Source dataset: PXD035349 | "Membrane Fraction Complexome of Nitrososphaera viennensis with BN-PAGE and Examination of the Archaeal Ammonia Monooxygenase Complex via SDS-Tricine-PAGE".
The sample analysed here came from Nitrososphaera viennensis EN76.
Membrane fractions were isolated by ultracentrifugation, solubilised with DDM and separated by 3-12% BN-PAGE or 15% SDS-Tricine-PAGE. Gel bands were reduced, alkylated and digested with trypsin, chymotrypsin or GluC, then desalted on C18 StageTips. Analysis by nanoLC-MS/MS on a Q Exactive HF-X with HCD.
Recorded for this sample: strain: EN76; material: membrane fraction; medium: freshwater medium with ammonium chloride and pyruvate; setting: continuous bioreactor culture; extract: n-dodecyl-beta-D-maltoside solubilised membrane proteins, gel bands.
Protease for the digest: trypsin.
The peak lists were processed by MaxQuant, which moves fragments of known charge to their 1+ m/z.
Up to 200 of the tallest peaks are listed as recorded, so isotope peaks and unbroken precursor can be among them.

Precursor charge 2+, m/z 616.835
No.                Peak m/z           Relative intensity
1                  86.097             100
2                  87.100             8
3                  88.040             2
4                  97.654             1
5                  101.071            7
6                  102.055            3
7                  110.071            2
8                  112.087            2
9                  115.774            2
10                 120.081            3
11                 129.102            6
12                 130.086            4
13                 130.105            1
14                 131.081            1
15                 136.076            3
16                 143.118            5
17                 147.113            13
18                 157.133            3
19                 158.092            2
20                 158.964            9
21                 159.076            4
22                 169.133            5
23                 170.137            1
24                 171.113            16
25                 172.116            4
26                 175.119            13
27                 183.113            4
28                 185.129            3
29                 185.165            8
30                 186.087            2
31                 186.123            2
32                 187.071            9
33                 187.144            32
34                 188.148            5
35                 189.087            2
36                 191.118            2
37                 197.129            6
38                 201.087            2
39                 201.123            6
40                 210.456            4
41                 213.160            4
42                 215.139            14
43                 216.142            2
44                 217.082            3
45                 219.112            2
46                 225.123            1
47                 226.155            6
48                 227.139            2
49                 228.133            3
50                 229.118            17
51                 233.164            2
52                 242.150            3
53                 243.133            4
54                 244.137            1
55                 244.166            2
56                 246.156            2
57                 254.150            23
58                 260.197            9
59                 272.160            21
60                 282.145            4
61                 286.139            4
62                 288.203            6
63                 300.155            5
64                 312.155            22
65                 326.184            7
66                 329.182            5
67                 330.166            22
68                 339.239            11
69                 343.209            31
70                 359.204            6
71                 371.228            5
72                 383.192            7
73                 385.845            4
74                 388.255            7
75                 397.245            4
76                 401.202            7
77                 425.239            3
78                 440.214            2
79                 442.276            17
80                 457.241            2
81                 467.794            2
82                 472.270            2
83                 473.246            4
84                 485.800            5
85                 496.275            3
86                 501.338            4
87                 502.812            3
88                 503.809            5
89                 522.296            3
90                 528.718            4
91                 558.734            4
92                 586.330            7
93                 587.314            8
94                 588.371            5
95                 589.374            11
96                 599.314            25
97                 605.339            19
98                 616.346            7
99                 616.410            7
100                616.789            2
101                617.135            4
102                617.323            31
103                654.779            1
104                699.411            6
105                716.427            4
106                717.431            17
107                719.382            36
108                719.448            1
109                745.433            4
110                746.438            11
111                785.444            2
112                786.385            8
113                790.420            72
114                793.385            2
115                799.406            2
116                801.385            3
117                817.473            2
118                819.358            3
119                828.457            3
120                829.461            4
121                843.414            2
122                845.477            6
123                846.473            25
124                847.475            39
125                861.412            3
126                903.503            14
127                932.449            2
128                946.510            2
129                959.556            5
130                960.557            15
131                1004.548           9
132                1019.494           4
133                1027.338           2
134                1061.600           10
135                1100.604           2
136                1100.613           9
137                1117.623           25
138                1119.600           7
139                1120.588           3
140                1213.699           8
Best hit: LDTLANYVPAR (very strong)
Modified residues: none
Molecular formula: C55H89N15O17
Matched intensity: 36%
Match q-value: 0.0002
Source protein: Probable cobalamin biosynthesis protein CobD (cobD, A0A060HT85)
Neutral mass: 1231.655 Da
Order not shown by the fragments: L1-D2
Peak annotations: immonium L/I (86.097), immonium L/I isotope (87.100), immonium D (88.040), immonium R-NH3 (112.087), immonium Y (136.076), y1-NH3 (158.092), y1 (175.119), a2 (201.123), b2 (229.118), y2 (246.156), b3-H2O (312.155), y3-NH3 (326.184), b3 (330.166), y3 (343.209), DTLA internal (401.202), b4-H2O (425.239), y4 (442.276), b5-H2O (496.275), y5 (605.339), y6 (719.382), y7 (790.420), y8 (903.503), y9 (1004.548)